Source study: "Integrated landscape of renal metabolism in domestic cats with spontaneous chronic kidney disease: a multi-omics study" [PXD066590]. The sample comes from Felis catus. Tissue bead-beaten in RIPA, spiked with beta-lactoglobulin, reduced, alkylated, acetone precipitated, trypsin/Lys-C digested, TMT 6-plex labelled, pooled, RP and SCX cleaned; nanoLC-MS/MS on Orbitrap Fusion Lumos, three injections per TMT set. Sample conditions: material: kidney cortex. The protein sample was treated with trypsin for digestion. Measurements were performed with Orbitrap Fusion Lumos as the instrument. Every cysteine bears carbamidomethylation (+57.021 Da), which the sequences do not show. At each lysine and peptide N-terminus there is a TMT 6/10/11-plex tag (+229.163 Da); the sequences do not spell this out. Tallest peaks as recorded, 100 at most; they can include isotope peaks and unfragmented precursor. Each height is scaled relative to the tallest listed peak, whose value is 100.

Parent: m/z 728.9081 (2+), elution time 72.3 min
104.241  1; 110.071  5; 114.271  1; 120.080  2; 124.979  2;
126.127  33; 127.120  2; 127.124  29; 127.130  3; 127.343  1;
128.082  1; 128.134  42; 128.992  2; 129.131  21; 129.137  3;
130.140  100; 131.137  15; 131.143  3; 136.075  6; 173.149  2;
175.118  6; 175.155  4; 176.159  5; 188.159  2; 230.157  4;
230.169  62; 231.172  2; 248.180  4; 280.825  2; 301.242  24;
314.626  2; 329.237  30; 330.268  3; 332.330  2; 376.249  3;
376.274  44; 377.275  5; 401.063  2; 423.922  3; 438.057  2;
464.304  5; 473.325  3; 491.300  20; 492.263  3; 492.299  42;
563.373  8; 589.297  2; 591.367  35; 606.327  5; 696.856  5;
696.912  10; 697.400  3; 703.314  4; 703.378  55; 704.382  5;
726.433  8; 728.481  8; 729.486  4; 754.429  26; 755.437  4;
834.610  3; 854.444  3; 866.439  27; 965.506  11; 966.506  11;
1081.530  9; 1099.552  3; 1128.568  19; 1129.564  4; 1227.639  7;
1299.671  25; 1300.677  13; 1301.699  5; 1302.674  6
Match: VYVYPDDK
Probability: 0.99
Other contenders: -
Modified residues: only the fixed ones; Monoisotopic mass: 1455.8015 Da; Precursor error: +0.1 ppm; Explained intensity: 81%; Cleavages seen: 7 of 7; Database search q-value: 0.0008; Protein's organism: Felis catus
Annotated peaks: 126.127 reporter, 127.120 reporter, 127.124 reporter, 127.130 reporter, 128.134 reporter, 129.131 reporter, 129.137 reporter, 130.140 reporter, 131.137 reporter, 131.143 reporter, 136.075 immonium Y, 230.169 intact tag, 231.172 intact tag isotope, 301.242 a1, 329.237 b1, 376.274 y1, 377.275 y1 isotope, 464.304 a2, 491.300 y2, 492.299 b2, 563.373 a3, 589.297 y3-17, 591.367 b3, 606.327 y3, 703.378 y4, 704.382 y4 isotope, 726.433 a4, 754.429 b4, 755.437 b4 isotope, 866.439 y5, 965.506 y6, 966.506 b6, 1081.530 b7, 1128.568 y7, 1129.564 y7 isotope